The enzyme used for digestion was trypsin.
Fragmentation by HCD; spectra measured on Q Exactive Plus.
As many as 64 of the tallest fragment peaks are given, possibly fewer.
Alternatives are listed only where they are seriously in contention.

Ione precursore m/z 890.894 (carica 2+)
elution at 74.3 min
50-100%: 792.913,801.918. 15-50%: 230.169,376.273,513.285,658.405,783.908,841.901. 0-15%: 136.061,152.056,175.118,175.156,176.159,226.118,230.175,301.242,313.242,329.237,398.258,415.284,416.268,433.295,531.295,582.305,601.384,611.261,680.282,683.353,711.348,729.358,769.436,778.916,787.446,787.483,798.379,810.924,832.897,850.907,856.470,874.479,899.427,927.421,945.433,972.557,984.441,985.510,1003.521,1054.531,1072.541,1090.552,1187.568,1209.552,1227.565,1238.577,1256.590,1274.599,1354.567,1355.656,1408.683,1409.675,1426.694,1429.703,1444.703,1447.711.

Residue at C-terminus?
Lysine, written K.

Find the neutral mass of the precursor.
1779.773 Da, obtained as 2 × (m/z − 1.00728).

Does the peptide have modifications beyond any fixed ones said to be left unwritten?
Yes (a TMT 6/10/11-plex tag on the N-terminus, phosphorylation on S2, phosphorylation on S4 and a TMT 6/10/11-plex tag on K11).

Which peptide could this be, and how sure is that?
{"(+229.16)-VS(+79.97)DS(+79.97)ESEGPQK(+229.16)": "fairly confident"}

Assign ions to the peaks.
[(376.273, "y_1"), (601.384, "y_3"), (658.405, "y_4"), (787.446, "y_5"), (874.479, "y_6"), (1003.521, "y_7"), (329.237, "b_1"), (611.261, "b_3"), (769.436, "y_5-H2O"), (856.470, "y_6-H2O"), (985.510, "y_7-H2O"), (1072.541, "y_8-H3PO4"), (1187.568, "y_9-H3PO4"), (1354.567, "y_10-H3PO4"), (398.258, "b_2-H3PO4"), (513.285, "b_3-H3PO4"), (680.282, "b_4-H3PO4"), (301.242, "a_1"), (841.901, "parent-H3PO4 2+"), (230.169, "intact tag")]